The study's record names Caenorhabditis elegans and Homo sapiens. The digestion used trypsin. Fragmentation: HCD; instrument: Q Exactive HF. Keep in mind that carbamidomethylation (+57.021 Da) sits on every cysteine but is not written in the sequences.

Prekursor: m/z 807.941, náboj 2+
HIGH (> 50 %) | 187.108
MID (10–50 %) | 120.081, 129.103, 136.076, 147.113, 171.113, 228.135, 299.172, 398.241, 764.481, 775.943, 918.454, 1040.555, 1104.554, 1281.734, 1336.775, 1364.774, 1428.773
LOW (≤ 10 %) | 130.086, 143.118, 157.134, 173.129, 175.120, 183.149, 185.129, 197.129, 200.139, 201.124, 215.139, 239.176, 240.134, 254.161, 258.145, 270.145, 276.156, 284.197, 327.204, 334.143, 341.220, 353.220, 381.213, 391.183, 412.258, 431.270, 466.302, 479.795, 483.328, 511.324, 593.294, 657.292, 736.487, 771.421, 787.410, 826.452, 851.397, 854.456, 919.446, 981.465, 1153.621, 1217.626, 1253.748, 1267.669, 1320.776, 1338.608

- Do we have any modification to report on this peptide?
  Yes, it carries oxidation on M13.

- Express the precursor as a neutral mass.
  Neutral mass = 2 × (m/z − 1.00728) = 1613.867 Da.

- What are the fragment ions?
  {"187.108": "y2", "334.143": "y3", "657.292": "y6", "851.397": "y8", "1104.554": "y10", "1217.626": "y11", "171.113": "b2", "284.197": "b3", "398.241": "b4", "511.324": "b5", "764.481": "b7", "431.270": "b8^2", "479.795": "b9^2", "1281.734": "b12", "1428.773": "b13", "270.145": "y3-CH4SO", "593.294": "y6-CH4SO", "1040.555": "y10-CH4SO", "381.213": "b4-NH3", "1364.774": "b13-CH4SO", "143.118": "a2", "483.328": "a5", "736.487": "a7", "775.943": "prec-CH4SO^2", "157.134": "int. AL-CO", "185.129": "int. AL", "200.139": "int. LN-CO", "228.135": "int. LN", "254.161": "int. PR", "299.172": "int. ALN", "341.220": "int. LNL", "412.258": "int. ALNL"}

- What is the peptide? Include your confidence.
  {"VALNLPRPPPPEM[Oxidation]PA": "99%"}